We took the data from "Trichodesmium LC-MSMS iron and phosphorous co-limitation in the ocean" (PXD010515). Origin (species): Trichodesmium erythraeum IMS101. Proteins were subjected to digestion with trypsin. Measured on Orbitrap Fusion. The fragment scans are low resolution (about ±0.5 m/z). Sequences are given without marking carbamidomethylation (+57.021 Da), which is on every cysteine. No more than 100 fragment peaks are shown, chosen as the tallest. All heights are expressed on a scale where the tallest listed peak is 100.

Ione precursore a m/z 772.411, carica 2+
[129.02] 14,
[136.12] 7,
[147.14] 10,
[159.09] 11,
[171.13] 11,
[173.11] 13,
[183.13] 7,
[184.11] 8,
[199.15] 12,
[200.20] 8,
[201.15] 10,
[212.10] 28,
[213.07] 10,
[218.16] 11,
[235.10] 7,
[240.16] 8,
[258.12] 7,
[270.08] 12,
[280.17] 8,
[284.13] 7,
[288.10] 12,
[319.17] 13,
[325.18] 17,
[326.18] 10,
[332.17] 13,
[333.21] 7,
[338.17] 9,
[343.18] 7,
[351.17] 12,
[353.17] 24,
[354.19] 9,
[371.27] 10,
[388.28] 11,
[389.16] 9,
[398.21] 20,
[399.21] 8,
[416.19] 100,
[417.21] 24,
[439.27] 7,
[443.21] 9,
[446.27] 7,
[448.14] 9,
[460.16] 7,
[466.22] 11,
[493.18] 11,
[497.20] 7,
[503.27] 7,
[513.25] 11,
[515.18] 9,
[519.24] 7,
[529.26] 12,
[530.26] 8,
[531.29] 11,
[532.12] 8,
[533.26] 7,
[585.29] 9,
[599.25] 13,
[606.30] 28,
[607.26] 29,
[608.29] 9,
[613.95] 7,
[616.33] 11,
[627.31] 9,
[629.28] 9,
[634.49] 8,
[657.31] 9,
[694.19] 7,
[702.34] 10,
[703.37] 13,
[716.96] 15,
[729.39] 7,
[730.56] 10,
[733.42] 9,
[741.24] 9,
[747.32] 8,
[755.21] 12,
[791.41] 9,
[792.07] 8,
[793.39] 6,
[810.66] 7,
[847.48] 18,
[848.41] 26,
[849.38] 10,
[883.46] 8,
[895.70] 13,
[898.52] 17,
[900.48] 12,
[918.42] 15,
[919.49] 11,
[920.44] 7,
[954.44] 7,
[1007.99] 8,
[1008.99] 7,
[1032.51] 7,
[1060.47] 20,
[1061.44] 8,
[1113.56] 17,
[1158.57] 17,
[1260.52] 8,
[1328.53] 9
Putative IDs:
1. LGLSLCGNISIPGDK	near certain, 99%
Mods: only the fixed ones; Elemental formula: C66H114N18O22S; Share of listed intensity explained: 30%; Backbone bonds with an ion: 11 of 14; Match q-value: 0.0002; Protein match: 3-phosphoshikimate 1-carboxyvinyltransferase (aroA, Q10VA4); Protein positions: 34-48; Protein's organism: Trichodesmium erythraeum; Measured neutral mass: 1542.807 Da; Residues whose order the peaks leave open: L1-G2, G7-N8, G13-D14
Matched peaks:
- y_4, 416.19
- y_4+i, 417.21
- b_4-18, 353.17
- y_4-18, 398.21
- y_10, 1060.47
- y_1-18, 129.02
- y_3, 319.17
- y_6-17, 599.25
- y_9, 900.48
- y_5, 529.26
- b_2, 171.13
- y_6, 616.33
- b_5-18, 466.22
- y_1, 147.14
- b_4, 371.27
- y_10+i, 1061.44
- y_9-17, 883.46
- y_12, 1260.52
- b_3, 284.13
- y_7, 729.39
- a_4, 343.18